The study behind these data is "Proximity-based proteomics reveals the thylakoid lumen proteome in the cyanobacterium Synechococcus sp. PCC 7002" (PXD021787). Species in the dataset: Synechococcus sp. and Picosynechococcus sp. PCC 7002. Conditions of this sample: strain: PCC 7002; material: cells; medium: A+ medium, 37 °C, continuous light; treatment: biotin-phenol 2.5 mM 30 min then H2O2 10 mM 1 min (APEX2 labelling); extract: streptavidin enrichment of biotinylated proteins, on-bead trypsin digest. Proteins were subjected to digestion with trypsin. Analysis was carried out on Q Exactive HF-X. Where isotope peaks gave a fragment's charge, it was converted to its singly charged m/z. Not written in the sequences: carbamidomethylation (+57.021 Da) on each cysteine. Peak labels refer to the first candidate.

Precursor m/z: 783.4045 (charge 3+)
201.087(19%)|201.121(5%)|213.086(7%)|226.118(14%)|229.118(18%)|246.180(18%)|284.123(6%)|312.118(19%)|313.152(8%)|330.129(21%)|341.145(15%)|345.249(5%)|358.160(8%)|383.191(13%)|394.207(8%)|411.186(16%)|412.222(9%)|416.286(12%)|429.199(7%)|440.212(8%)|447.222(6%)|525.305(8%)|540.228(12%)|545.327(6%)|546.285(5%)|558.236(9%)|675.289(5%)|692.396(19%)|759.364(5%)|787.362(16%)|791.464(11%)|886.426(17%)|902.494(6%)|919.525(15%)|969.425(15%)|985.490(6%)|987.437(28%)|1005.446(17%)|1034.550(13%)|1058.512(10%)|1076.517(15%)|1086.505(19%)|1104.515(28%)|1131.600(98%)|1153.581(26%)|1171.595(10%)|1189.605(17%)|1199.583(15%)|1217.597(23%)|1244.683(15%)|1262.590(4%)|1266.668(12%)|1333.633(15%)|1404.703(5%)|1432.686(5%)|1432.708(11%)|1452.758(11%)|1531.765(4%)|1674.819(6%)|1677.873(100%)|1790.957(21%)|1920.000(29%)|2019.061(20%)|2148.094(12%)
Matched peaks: no assignments
Candidates, best first: none found
Observed mass: 2347.192 Da